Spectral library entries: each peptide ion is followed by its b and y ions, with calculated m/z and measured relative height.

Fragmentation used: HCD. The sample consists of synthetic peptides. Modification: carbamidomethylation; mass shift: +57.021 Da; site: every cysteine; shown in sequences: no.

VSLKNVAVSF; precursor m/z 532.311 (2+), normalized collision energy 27
166.086; I=410 y1
187.108; I=100 b2
253.118; I=999 y2
321.203; I=10 b6^2+
352.187; I=40 y3
356.721; I=100 b7^2+
406.255; I=30 b8^2+
428.287; I=20 b4
449.771; I=70 b9^2+
542.330; I=30 b5
641.398; I=100 b6
712.435; I=340 b7
764.430; I=30 y7
811.504; I=400 b8
877.514; I=30 y8
898.536; I=80 b9
964.546; I=30 y9

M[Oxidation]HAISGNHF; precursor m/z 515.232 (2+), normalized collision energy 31
166.086; I=90 y1
285.102; I=879 b2
303.145; I=440 y2
356.139; I=609 b3
364.163; I=70 b7^2+
432.693; I=240 b8^2+
441.714; I=420 y8^2+
469.223; I=210 b4
561.242; I=619 y5
674.326; I=549 y6
727.319; I=480 b7
745.363; I=999 y7
882.422; I=170 y8

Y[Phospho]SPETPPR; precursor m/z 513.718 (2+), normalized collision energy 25
175.119; I=20 y1
272.172; I=10 y2
300.161; I=10 y5^2+
331.069; I=40 b2
348.687; I=999 y6^2+
369.224; I=320 y3
392.203; I=50 y7^2+
470.272; I=170 y4
557.164; I=30 b4
599.315; I=50 y5
658.212; I=50 b5
696.367; I=230 y6
755.265; I=20 b6

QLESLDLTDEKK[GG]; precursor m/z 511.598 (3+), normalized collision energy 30
242.150; I=200 b2
261.156; I=320 y1
367.688; I=160 y5^2+
371.193; I=170 b3
389.251; I=240 y2
458.225; I=150 b4
518.293; I=290 y3
538.285; I=60 y8^2+
581.801; I=50 y9^2+
633.320; I=879 y4
686.336; I=549 b6
734.368; I=999 y5
799.420; I=50 b7
847.452; I=180 y6
962.479; I=220 y7

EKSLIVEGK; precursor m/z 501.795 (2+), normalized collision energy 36
147.113; I=220 y1
204.134; I=999 y2
258.145; I=130 b2
333.177; I=659 y3
345.177; I=110 b3
432.245; I=849 y4
437.274; I=60 y8^2+
458.261; I=40 b4
545.329; I=460 y5
571.345; I=30 b5
658.413; I=210 y6
670.413; I=20 b6
745.445; I=679 y7
873.540; I=10 y8

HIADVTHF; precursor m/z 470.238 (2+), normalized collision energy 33
166.086; I=30 y1
251.150; I=729 b2
303.145; I=999 y2
322.187; I=80 b3
387.698; I=60 b7^2+
404.193; I=260 y3
437.214; I=240 b4
503.261; I=100 y4
536.283; I=190 b5
618.288; I=60 y5
637.330; I=310 b6
689.325; I=440 y6
802.409; I=160 y7